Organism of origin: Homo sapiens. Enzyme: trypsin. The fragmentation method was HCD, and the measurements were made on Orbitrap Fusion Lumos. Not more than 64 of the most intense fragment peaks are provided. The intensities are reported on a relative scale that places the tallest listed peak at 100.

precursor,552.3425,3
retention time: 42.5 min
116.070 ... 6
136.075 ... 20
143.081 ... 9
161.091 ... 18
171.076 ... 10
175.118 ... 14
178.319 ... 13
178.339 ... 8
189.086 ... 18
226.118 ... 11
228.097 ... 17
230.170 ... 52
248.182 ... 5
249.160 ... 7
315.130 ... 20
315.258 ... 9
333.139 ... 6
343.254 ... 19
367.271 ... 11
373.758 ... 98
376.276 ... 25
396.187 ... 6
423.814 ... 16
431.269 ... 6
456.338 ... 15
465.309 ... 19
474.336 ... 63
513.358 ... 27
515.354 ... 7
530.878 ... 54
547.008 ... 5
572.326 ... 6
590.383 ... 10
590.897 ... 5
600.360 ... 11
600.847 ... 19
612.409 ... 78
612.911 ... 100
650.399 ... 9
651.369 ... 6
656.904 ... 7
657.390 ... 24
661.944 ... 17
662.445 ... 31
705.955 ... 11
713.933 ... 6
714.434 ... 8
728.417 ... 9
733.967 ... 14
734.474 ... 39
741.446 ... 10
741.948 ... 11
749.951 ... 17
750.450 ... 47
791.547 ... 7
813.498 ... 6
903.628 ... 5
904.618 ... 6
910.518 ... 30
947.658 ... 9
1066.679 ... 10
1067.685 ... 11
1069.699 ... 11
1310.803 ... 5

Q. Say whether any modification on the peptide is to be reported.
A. Yes, namely a TMT 6/10/11-plex tag on K10 and a TMT 6/10/11-plex tag on K11.

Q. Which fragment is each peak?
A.
mz,ion
376.276,y1 +K[+229.1629]
367.271,y2^2 +K[+229.1629]
423.814,y3^2 +L
947.658,y4 +T
474.336,y4^2
530.878,y5^2 +I
612.409,y6^2 +Y
661.944,y7^2 +V
733.967,y9^2 +GS
189.086,b2 +TS
333.139,b4 +GS
171.076,b2-H2O
228.097,b3-H2O
315.130,b4-H2O
161.091,a2
136.075,Y immonium
230.170,tag ion
612.911,y6^2 isotope

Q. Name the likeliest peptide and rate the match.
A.
* TSGSVYITLK[+229.1629]K[+229.1629] (very high, 99%)

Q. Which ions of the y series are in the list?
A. y1, y2, y3, y4, y5, y6, y7 and y9.